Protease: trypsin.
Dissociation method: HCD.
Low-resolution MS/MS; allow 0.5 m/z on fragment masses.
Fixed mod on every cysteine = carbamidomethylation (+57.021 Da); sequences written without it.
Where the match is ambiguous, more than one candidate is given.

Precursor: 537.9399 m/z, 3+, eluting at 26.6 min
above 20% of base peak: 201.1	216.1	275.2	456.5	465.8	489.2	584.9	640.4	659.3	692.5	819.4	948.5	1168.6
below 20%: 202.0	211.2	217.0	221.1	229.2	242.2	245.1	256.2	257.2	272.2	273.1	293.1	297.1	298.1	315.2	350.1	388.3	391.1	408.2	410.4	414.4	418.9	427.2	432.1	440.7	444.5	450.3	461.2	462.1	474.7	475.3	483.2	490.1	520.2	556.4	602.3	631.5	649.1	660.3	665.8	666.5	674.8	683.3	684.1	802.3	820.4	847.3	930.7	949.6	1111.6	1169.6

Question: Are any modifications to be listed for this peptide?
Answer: No.

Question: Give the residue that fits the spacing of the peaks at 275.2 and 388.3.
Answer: That is a gap of 113.1, so it matches leucine or isoleucine (L/I) (residue mass 113.1).

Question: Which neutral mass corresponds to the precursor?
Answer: It is 1610.798 Da, since (m/z − 1.00728) × 3 gives that value.

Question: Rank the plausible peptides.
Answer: EVSQGYECGITIKK
Match probability: 99%
Lower-ranked matches: none found

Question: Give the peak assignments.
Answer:
201.1	a2
211.2	b2-H2O
229.2	b2
245.1	y4^2
257.2	y2-H2O
275.2	y2
298.1	b3-H2O
388.3	y3
410.4	y7^2
465.8	y8-H2O^2
474.7	y8^2
483.2	b5-H2O
489.2	y4
490.1	y4 iso1
556.4	y9^2
584.9	y10^2
602.3	y5
649.1	y11^2
659.3	y6
660.3	y6 iso1
683.3	y12-H2O^2
692.5	y12^2
819.4	y7
820.4	y7 iso1
948.5	y8
949.6	y8 iso1
1111.6	y9
1168.6	y10
1169.6	y10 iso1

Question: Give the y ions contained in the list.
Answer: y2, y3, y4, y5, y6, y7, y8, y9, y10, y11 and y12.

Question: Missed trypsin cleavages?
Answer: 1: after K13.